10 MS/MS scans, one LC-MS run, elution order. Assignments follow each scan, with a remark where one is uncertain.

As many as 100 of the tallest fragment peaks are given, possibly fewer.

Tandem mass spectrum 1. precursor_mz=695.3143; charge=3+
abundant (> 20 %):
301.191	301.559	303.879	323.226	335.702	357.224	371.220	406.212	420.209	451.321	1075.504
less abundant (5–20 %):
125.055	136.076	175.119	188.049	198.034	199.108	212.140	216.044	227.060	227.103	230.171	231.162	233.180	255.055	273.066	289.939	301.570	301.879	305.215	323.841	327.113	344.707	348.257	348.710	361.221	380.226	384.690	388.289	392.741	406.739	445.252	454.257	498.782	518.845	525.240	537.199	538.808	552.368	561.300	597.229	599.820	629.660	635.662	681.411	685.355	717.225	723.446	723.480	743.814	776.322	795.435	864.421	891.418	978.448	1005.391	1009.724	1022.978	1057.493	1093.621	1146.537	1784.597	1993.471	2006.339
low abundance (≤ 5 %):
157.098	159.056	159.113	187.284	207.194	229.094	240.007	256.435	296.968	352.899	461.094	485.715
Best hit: (tmtpro)-RAS(ph)S(ph)AAPSGSGEAESVR with an M+1 precursor [0.99]
Chemical formula: C71[13C]7H134N24[15N]2O36P2 | Intensity explained: 19% | Species: Mus musculus | Order not shown by the fragments: A2-A5, G9-E12, A13-E14, S15-V16
Peak assignments: y1 (175.12); b1 2+ (231.16); b3-H3PO4 2+ (301.19); cleaved tag (305.22); y3 (361.22); b4-H3PO4 2+ (384.69); b5-H3PO4 2+ (420.21); y5 (561.30); y9 (891.42); y10 (978.45); y11-H2O (1057.49); y11 (1075.50); y12 (1146.54)

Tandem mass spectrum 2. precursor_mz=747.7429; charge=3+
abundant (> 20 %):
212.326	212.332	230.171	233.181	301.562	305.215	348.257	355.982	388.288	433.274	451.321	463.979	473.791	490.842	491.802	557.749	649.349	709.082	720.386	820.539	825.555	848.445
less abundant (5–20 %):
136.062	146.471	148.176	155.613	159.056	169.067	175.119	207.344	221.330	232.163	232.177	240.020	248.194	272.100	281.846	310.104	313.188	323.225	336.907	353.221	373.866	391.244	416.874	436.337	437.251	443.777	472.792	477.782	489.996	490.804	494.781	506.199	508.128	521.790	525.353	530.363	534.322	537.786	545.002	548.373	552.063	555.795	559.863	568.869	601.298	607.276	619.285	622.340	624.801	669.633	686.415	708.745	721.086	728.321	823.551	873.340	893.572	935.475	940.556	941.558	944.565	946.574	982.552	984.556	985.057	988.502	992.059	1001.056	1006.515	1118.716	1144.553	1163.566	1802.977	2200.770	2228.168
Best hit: (tmtpro)-QTDAQSASS(ph)PK(tmtpro)K(tmtpro) with an M+1 precursor [0.95]
Chemical formula: C74[13C]21H162N19[15N]6O33P | Intensity explained: 23% | Species: Mus musculus | Order not shown by the fragments: S8-S9, P10-K11
Peak assignments: cleaved tag (305.22); b1 (433.27); y1 (451.32); y3 2+ (490.84); y4-H3PO4 2+ (525.35); b2 (534.32); y5-H3PO4 2+ (568.87); b3 (649.35); b4 (720.39); b5 (848.45); b6 (935.48); b7-H2O (988.50); b7 (1006.52)

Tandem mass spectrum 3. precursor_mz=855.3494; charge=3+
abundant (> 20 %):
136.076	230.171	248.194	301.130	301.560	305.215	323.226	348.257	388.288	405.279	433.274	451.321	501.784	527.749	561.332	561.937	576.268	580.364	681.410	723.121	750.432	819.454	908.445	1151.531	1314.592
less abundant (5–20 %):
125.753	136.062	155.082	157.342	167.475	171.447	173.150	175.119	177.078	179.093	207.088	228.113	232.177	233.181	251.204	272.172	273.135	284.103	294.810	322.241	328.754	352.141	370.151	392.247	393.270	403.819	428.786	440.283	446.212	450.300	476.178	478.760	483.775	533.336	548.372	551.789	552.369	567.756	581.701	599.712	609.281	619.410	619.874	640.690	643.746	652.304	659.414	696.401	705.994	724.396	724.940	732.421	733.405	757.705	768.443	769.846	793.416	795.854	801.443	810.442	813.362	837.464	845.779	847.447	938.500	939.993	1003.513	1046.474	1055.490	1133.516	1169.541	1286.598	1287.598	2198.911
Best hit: (tmtpro)-QQYS(ph)DQDYHS(ph)S(ph)TEK(tmtpro) [0.90]
Chemical formula: C87[13C]14H155N22[15N]4O45P3 | Intensity explained: 38% | Species: Mus musculus | Order not shown by the fragments: S4-S11
Peak assignments: imm(Y) (136.08); cleaved tag (305.22); a1 (405.28); b1 (433.27); y1 (451.32); y6-H3PO4 2+ (527.75); a2 (533.34); b2 (561.33); y2 (580.36); y7-H3PO4 2+ (609.28); y3 (681.41); a3 (696.40); b3 (724.40); y4-H3PO4 (750.43); b4-H3PO4 (793.42); b5-H3PO4 (908.45); b7-H3PO4 (1151.53); b8-H3PO4 (1314.59)

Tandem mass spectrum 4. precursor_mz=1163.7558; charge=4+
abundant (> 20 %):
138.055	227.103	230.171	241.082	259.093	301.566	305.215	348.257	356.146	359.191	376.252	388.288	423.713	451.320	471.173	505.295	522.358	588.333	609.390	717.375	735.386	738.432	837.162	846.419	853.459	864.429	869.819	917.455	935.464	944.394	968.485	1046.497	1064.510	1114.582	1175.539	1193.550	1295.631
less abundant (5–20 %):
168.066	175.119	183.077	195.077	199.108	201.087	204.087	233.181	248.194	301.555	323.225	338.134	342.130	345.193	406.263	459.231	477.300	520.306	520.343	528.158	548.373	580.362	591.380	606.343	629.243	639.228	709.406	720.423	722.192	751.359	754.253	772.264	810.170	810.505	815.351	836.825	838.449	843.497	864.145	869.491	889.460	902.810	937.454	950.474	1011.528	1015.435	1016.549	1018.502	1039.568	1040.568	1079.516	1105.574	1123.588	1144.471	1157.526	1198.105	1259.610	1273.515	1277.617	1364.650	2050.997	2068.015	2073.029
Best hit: (tmtpro)-AET(ph)EEAEEPEEDGEDNASGSASK(tmtpro)HS(ph)PTEDDESAK(tmtpro) with an M+2 precursor [0.90]
Chemical formula: C164[13C]21H290N42[15N]6O86P2 | Intensity explained: 53% | Species: Mus musculus | Order not shown by the fragments: T3-E4, P9-S25, P26-E28
Peak assignments: internal EA-H2O (183.08); internal PT (199.11); internal EA (201.09); internal EP (227.10); internal EE-H2O (241.08); internal EE (259.09); cleaved tag (305.22); internal EEP-H2O (338.13); a1 (348.26); internal EEP (356.15); b1 (376.25); y1 (451.32); internal PEED (471.17); a2 (477.30); b2 (505.30); internal SK(tmtpro) (520.34); y2 (522.36); b3-H3PO4 (588.33); y3-H2O (591.38); y3 (609.39); b4-H3PO4 (717.38); y4-H2O (720.42); y4 (738.43); y11-H3PO4 2+ (751.36); b4 (815.35); b5-H3PO4 (846.42); y5 (853.46); b6-H3PO4 (917.46); b5 (944.39); y6-H2O (950.47); y6 (968.49); b6 (1015.44); b7-H3PO4 (1046.50); y7-H2O (1079.52); b7 (1144.47); b8-H3PO4 (1175.54); b8 (1273.52); y9-H2O (1277.62); y9 (1295.63); y10-H3PO4 (1364.65)

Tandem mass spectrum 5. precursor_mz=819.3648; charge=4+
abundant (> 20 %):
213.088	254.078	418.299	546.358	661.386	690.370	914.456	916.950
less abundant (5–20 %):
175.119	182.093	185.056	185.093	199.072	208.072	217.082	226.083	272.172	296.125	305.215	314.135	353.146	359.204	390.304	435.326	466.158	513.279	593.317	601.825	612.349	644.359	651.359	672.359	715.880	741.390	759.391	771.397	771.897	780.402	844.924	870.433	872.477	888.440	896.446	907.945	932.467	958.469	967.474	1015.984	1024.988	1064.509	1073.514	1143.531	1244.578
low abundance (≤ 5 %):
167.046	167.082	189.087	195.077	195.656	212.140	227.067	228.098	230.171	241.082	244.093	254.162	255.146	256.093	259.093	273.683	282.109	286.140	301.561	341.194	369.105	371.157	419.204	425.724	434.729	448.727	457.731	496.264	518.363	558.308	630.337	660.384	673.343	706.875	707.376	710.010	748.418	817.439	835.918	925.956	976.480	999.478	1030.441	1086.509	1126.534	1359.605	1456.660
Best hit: (tmtpro)-LQDSS(ph)DPDTGSEEEVSSRLS(ph)PPHSPR with an M+1 precursor [0.95]
Chemical formula: C122[13C]7H208N36[15N]2O57P2 | Intensity explained: 69% | Species: Mus musculus | Order not shown by the fragments: S5-D6, P7-S20
Peak assignments: internal SP-H2O (167.08); y1 (175.12); internal SP (185.09); internal DT-CO (189.09); internal DT-H2O (199.07); internal DP (213.09); internal DT (217.08); internal EE-H2O (241.08); internal QD (244.09); y2-H2O (254.16); y2-NH3 (255.15); internal EE (259.09); y2 (272.17); internal PDT-H2O (296.13); cleaved tag (305.22); internal PDT (314.14); y3-H2O (341.19); y3 (359.20); internal PDTG (371.16); a1 (390.30); b1 (418.30); internal PPHS (419.20); y4 (496.26); a2 (518.36); b2 (546.36); y10-H3PO4 2+ (558.31); y5 (593.32); y11-H3PO4 2+ (601.83); b3-NH3 (644.36); y12-H3PO4 2+ (651.36); b3 (661.39); y6-H2O (672.36); y6-NH3 (673.34); y6 (690.37); y13-H3PO4 2+ (715.88); b4 (748.42); y7-H3PO4 (759.39); y14-H3PO4 2+ (780.40); b5-H3PO4 (817.44); y15-H3PO4 2+ (844.92); y8-H3PO4 (872.48); y16-H3PO4 2+ (888.44); y17-H3PO4 2+ (916.95); b6-H3PO4 (932.47); y18-H3PO4 2+ (967.47); y19-H3PO4 2+ (1024.99); b6 (1030.44); y20-H3PO4 2+ (1073.51)

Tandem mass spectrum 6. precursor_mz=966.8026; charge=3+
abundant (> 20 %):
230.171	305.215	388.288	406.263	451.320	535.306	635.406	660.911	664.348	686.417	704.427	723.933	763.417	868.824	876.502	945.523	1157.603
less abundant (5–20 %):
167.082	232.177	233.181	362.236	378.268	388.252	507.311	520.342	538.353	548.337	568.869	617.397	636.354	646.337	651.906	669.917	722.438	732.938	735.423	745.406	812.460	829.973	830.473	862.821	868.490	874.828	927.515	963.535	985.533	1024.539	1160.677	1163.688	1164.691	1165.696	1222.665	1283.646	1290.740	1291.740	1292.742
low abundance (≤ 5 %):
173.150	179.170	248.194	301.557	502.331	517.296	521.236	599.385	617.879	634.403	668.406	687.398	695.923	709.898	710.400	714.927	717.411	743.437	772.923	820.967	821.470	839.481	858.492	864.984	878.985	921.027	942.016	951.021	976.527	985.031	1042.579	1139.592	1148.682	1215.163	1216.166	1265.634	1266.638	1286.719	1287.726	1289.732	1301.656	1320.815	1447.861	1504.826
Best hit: no confident match

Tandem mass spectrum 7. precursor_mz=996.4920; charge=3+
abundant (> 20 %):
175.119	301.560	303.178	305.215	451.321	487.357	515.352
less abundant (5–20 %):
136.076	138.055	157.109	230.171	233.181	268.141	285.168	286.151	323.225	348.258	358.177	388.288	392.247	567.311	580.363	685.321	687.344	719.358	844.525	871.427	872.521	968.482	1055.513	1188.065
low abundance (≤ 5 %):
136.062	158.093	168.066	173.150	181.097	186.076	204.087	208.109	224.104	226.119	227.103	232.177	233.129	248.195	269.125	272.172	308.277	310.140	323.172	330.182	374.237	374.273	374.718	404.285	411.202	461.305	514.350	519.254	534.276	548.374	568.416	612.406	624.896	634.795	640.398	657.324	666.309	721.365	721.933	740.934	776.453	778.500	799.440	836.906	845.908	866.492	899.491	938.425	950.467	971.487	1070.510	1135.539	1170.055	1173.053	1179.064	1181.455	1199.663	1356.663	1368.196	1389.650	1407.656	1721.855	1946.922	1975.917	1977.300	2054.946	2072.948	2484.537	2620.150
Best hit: (tmtpro)-PLPPYPTEPSS(ph)PERSPPSPATDQR [0.70]; (tmtpro)-PLPPYPTEPS(ph)SPERSPPSPATDQR [0.25]
Species: Mus musculus
Peak assignments, taking the likeliest candidate: imm(Y) (136.08); y1-H2O (157.11); y1-NH3 (158.09); y1 (175.12); internal EP (227.10); y2-H2O (285.17); y2-NH3 (286.15); y2 (303.18); cleaved tag (305.22); internal PPY (358.18); a1 (374.27); a2 (487.36); b2 (515.35); y4 (519.25); b3 (612.41); internal PPYPTE (685.32); y6 (687.34); y13 2+ (719.36); a5 (844.53); y16-H3PO4 2+ (845.91); y8 (871.43); b5 (872.52); y9-H2O (950.47); y9 (968.48); y10 (1055.51); y22-H3PO4 2+ (1188.07); b8 (1199.66)

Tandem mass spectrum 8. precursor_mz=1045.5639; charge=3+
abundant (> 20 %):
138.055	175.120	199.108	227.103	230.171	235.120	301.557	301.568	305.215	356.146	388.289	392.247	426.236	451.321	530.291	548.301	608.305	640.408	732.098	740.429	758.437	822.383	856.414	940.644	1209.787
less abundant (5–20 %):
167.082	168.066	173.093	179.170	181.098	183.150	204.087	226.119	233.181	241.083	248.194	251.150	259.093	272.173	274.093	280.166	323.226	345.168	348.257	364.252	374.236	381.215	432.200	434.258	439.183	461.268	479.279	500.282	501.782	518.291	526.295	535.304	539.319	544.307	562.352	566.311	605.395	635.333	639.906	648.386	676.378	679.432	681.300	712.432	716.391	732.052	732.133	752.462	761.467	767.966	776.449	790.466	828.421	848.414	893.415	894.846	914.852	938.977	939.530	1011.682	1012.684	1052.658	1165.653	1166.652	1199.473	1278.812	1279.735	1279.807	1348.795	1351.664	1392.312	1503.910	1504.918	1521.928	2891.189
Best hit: (tmtpro)-SSS(ph)PLPTVQLHPQS(ph)PTAGK(tmtpro)K(tmtpro) with an M+2 precursor [0.50]; (tmtpro)-SSSPLPT(ph)VQLHPQS(ph)PTAGK(tmtpro)K(tmtpro) with an M+2 precursor [0.40]; (tmtpro)-SSS(ph)PLPT(ph)VQLHPQSPTAGK(tmtpro)K(tmtpro) with an M+2 precursor [0.05]
Species: Mus musculus
Peak assignments, taking the likeliest candidate: cleaved tag (305.22); a1 (364.25); b1 (392.25); internal PTVQ (426.24); y1 (451.32); b2-H2O (461.27); b2 (479.28); internal PTVQL (539.32); b3-H3PO4 (548.30); y6 2+ (605.40); y7-H3PO4 2+ (639.91); y7-H3PO4 2+ iso1 (640.41); internal PTVQLH (676.38); y9-H3PO4 2+ (752.46); b5-H3PO4 (758.44); a5 (828.42); b5 (856.41); y3 (940.64); y4 (1011.68); y4 iso1 (1012.68); y6 (1209.79); y7-H3PO4 (1278.81); y7-H3PO4 iso1 (1279.81); y9-H3PO4 (1503.91); y9-H3PO4 iso1 (1504.92)

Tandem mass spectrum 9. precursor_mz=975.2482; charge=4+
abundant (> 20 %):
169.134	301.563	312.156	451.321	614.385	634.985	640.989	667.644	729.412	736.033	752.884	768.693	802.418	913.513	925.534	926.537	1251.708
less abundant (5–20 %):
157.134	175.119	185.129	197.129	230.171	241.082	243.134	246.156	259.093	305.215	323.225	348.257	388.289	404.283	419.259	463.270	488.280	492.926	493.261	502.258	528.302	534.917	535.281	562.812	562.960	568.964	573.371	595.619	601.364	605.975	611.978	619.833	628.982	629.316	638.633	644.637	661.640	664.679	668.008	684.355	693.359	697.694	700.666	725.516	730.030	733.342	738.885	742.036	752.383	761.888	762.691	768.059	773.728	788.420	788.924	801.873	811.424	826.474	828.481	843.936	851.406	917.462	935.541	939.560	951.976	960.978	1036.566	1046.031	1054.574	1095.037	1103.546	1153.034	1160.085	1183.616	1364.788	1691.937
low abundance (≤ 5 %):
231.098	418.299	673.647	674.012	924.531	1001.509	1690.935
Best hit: (tmtpro)-VTQREHS(ph)NEHVTESVADLLALEEPVDYK(tmtpro) with an M+1 precursor [0.90]; (tmtpro)-VT(ph)QREHSNEHVTESVADLLALEEPVDYK(tmtpro) with an M+1 precursor [0.05]
Chemical formula: C154[13C]14H269N40[15N]4O59P | Intensity explained: 46% | Species: Mus musculus | Order not shown by the fragments: T2-H6, S7-E9, T12-E13, V15-D17, L18-L21
Peak assignments, taking the likeliest candidate: cleaved tag (305.22); internal PVD (312.16); b1 (404.28); y1 (451.32); y5 2+ (463.27); b6 2+ (528.30); b10 3+ (534.92); b7-H3PO4 2+ (562.81); y2 (614.39); b8-H3PO4 2+ (619.83); b13 3+ (644.64); b14 3+ (673.65); b9-H3PO4 2+ (684.36); y3 (729.41); b9 2+ (733.34); b10-H3PO4 2+ (752.88); b17 3+ (768.69); b10 2+ (801.87); b11-H3PO4 2+ (802.42); y4 (828.48); b11 2+ (851.41); b13-H3PO4 2+ (917.46); y5 (925.53); y5 iso1 (926.54); b14-H3PO4 2+ (960.98); y6-H2O (1036.57); b16-H3PO4 2+ (1046.03); y6 (1054.57); b17-H3PO4 2+ (1103.55); b18-H3PO4 2+ (1160.09); y7 (1183.62); y12-H2O (1690.94); y12-H2O iso1 (1691.94)

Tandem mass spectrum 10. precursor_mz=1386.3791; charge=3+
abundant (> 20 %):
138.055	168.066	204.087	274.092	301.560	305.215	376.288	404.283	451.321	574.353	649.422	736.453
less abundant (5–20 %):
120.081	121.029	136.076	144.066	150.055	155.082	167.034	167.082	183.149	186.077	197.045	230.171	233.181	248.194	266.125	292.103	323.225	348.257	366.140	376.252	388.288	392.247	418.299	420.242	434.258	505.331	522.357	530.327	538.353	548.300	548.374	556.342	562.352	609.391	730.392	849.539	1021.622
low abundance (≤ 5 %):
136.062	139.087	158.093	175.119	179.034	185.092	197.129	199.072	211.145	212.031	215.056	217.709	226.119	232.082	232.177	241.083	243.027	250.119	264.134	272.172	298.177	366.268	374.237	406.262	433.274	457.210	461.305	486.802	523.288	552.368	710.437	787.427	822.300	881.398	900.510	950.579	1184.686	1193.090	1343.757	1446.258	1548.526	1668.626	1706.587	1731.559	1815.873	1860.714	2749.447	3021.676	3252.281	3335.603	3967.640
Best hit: (tmtpro)-VTS(ph)PPTVQSTISSSPIHQLSSTIGT(ph)YATLSPTK(tmtpro) with an M+2 precursor [0.15]; (tmtpro)-VTS(ph)PPTVQSTISSS(ph)PIHQLSSTIGTYATLSPTK(tmtpro) with an M+2 precursor [0.15]; (tmtpro)-VTS(ph)PPTVQSTISSSPIHQLSST(ph)IGTYATLSPTK(tmtpro) with an M+2 precursor [0.10]; (tmtpro)-VTS(ph)PPTVQSTISSSPIHQLSS(ph)TIGTYATLSPTK(tmtpro) with an M+2 precursor [0.10]
Peak assignments, taking the likeliest candidate: imm(Y) (136.08); internal PTV (298.18); cleaved tag (305.22); a1 (376.29); b1 (404.28); y1 (451.32); b2 (505.33); internal PPTVQ (523.29); y2 (552.37); b3-H3PO4 (574.35); y3 (649.42); y4 (736.45); y5 (849.54); y6 (950.58); y7 (1021.62); y8 (1184.69)

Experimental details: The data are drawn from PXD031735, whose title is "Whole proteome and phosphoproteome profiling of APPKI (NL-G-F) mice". Organism: Mus musculus. The proteins underwent trypsin digestion. Instrument and fragmentation method: Q Exactive HF, HCD.